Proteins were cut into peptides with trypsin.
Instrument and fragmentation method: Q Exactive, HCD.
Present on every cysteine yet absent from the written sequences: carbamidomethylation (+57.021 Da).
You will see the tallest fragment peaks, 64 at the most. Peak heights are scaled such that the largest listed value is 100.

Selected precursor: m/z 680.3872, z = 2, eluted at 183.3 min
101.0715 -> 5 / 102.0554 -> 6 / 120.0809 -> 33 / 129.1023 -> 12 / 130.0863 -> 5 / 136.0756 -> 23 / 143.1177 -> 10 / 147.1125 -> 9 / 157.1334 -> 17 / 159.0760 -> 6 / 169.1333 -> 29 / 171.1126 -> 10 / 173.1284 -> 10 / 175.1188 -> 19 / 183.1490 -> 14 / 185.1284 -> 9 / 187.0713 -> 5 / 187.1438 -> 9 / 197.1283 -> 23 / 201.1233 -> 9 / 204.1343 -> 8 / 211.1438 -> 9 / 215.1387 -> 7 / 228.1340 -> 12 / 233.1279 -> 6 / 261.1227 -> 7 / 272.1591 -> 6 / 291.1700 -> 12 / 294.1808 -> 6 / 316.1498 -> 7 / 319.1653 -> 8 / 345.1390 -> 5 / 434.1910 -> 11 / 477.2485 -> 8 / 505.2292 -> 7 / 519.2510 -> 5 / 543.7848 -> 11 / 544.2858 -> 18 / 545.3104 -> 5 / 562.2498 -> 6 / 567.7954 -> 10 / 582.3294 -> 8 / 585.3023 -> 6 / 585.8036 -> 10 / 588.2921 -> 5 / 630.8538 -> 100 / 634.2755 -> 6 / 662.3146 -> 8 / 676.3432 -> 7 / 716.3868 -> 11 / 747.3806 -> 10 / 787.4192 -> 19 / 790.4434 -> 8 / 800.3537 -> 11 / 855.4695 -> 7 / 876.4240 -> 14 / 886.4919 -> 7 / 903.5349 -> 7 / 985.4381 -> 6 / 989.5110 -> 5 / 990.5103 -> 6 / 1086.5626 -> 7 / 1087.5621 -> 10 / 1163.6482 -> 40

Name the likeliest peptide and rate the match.
VPPYITVICLGK
Reliability: high

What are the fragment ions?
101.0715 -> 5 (?) / 102.0554 -> 6 (?) / 120.0809 -> 33 (?) / 129.1023 -> 12 (y1-H2O+) / 130.0863 -> 5 (y1-NH3+) / 136.0756 -> 23 (immonium Y) / 143.1177 -> 10 (?) / 147.1125 -> 9 (y1+) / 157.1334 -> 17 (?) / 159.0760 -> 6 (?) / 169.1333 -> 29 (a2+) / 171.1126 -> 10 (?) / 173.1284 -> 10 (?) / 175.1188 -> 19 (?) / 183.1490 -> 14 (?) / 185.1284 -> 9 (?) / 187.0713 -> 5 (?) / 187.1438 -> 9 (?) / 197.1283 -> 23 (b2+) / 201.1233 -> 9 (?) / 204.1343 -> 8 (y2+) / 211.1438 -> 9 (?) / 215.1387 -> 7 (?) / 228.1340 -> 12 (?) / 233.1279 -> 6 (?) / 261.1227 -> 7 (?) / 272.1591 -> 6 (?) / 291.1700 -> 12 (?) / 294.1808 -> 6 (b3+) / 316.1498 -> 7 (?) / 319.1653 -> 8 (?) / 345.1390 -> 5 (?) / 434.1910 -> 11 (?) / 477.2485 -> 8 (y4+) / 505.2292 -> 7 (?) / 519.2510 -> 5 (?) / 543.7848 -> 11 (?) / 544.2858 -> 18 (?) / 545.3104 -> 5 (?) / 562.2498 -> 6 (?) / 567.7954 -> 10 (?) / 582.3294 -> 8 (y10++) / 585.3023 -> 6 (?) / 585.8036 -> 10 (?) / 588.2921 -> 5 (?) / 630.8538 -> 100 (y11++) / 634.2755 -> 6 (?) / 662.3146 -> 8 (?) / 676.3432 -> 7 (?) / 716.3868 -> 11 (?) / 747.3806 -> 10 (?) / 787.4192 -> 19 (?) / 790.4434 -> 8 (y7+) / 800.3537 -> 11 (?) / 855.4695 -> 7 (?) / 876.4240 -> 14 (?) / 886.4919 -> 7 (?) / 903.5349 -> 7 (y8+) / 985.4381 -> 6 (?) / 989.5110 -> 5 (?) / 990.5103 -> 6 (?) / 1086.5626 -> 7 (?) / 1087.5621 -> 10 (?) / 1163.6482 -> 40 (y10+)

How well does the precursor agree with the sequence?
The deviation from the calculated m/z of 680.3889 is -2.5 ppm.

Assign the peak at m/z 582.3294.
You are looking at y10++ at m/z 582.3294, which corresponds to the last 10 residues (PYITVICLGK), charge 2+.

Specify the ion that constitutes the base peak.
Identity of m/z 630.8538: y11++ - the last 11 residues (PPYITVICLGK), charge 2+.

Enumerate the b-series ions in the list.
b2 and b3.